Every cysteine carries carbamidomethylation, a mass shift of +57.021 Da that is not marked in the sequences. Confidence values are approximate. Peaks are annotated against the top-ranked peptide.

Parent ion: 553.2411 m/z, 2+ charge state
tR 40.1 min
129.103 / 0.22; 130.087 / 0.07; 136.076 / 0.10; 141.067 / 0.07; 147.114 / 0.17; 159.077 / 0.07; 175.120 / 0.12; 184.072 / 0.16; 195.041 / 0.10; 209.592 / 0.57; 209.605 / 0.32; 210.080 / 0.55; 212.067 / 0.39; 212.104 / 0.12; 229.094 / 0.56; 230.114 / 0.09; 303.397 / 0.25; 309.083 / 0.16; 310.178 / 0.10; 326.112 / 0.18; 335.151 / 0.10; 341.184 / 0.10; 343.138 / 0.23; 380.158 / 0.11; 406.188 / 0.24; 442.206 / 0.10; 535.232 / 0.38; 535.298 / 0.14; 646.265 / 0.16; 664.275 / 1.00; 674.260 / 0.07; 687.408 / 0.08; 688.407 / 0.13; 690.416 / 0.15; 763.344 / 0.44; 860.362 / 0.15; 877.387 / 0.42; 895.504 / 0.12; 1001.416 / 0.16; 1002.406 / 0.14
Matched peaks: 175.120: y1+ +R | 335.151: y2+ +C | 406.188: y3+ +A | 535.232: y4+ +E | 664.275: y5+ +E | 763.344: y6+ +V | 877.387: y7+ +N | 229.094: b2+ +NN | 343.138: b3+ +N | 442.206: b4+ +V | 646.265: y5-H2O+ | 860.362: y7-NH3+ | 212.067: b2-NH3+ | 326.112: b3-NH3+
Proposed sequence: NNNVEEACR (high, 99%)
Modifications: only the fixed ones | Chemical formula: C41H68N16O18S | Precursor mass error: +5.3 ppm | Intensity explained: 51% | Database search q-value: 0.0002 | From protein: Mitochondrial ribosomal protein S21, isoform A (mRpS21, Q8I0J3) | Specificity: one end was not made by the enzyme | Order not shown by the fragments: none

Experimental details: The sample under study is from Drosophila melanogaster. The enzyme used for digestion was trypsin. Fragmentation technique: HCD.